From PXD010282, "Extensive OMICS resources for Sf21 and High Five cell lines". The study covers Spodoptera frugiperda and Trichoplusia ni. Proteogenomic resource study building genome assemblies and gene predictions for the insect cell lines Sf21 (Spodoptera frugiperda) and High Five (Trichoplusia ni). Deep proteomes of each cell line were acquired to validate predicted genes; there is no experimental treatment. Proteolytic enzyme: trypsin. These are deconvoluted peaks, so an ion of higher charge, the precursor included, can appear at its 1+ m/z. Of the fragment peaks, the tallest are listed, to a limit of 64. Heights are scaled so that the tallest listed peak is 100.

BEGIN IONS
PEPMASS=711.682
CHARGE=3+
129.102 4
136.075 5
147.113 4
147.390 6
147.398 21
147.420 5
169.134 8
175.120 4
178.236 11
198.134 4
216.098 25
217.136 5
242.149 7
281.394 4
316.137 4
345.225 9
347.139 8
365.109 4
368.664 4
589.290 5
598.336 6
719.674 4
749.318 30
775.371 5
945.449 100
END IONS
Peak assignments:
  945.449 y8+
  749.318 y6+
  216.098 b2+
  345.225 y3+
  347.139 b3+
  242.149 int. LQ
  589.290 y5+
  175.120 y1+
Best match: TNMLLQLDGTTPVC[Carbamidomethyl]EDIGR [90%]
Mods: carbamidomethylation on C14
Chemical formula: C88H149N25O32S2
Theoretical neutral mass: 2132.0242 Da
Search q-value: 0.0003
Neutral mass: 2132.024 Da